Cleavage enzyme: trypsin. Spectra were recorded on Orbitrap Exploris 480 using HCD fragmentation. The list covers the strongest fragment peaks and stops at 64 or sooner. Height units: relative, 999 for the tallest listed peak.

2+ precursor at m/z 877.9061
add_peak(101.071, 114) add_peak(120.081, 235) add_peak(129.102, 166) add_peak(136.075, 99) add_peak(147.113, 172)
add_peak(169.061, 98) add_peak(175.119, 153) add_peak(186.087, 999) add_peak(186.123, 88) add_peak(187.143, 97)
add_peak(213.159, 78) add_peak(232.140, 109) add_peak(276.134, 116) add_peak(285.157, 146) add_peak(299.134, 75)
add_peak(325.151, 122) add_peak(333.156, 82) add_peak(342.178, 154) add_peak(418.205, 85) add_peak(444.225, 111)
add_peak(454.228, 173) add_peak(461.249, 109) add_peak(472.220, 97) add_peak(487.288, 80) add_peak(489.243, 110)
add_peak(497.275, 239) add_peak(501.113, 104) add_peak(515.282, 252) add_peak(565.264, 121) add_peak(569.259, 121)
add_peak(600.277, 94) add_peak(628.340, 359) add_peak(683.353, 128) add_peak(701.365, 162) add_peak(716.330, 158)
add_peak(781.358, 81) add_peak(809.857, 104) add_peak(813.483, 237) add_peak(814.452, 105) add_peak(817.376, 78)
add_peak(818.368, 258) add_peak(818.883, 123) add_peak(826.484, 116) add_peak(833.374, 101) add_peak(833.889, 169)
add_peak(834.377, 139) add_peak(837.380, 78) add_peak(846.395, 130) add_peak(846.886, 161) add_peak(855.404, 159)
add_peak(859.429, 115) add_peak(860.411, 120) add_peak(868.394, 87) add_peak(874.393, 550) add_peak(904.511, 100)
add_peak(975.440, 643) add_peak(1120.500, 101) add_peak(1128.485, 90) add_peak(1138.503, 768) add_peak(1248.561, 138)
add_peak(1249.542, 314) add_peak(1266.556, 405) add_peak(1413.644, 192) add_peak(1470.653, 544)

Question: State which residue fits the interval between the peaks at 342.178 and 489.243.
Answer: That is a gap of 147.065, so it matches phenylalanine (F) (residue mass 147.068).

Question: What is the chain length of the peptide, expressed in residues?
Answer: 16 residues long.

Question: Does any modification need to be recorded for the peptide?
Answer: Nope.

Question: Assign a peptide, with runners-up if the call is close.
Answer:
- ANVGFQYTGTFDSGYK (almost certain)

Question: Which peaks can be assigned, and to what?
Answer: 101.071 -> imm. Q, 120.081 -> imm. F, 129.102 -> y1-H2O, 136.075 -> imm. Y, 147.113 -> y1, 169.061 -> b2-NH3, 186.087 -> b2, 276.134 -> int. FQ, 285.157 -> b3, 325.151 -> b4-NH3, 333.156 -> int. GFQ, 342.178 -> b4, 418.205 -> int. NVGF, 454.228 -> y4, 461.249 -> a5, 472.220 -> b5-NH3, 489.243 -> b5, 569.259 -> y5, 600.277 -> b6-NH3, 716.330 -> y6, 817.376 -> y7, 833.374 -> y15-H2O++, 874.393 -> y8, 975.440 -> y9, 1120.500 -> y10-H2O, 1138.503 -> y10, 1248.561 -> y11-H2O, 1249.542 -> y11-NH3, 1266.556 -> y11, 1413.644 -> y12, 1470.653 -> y13

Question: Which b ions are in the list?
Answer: b2, b3, b4 and b5.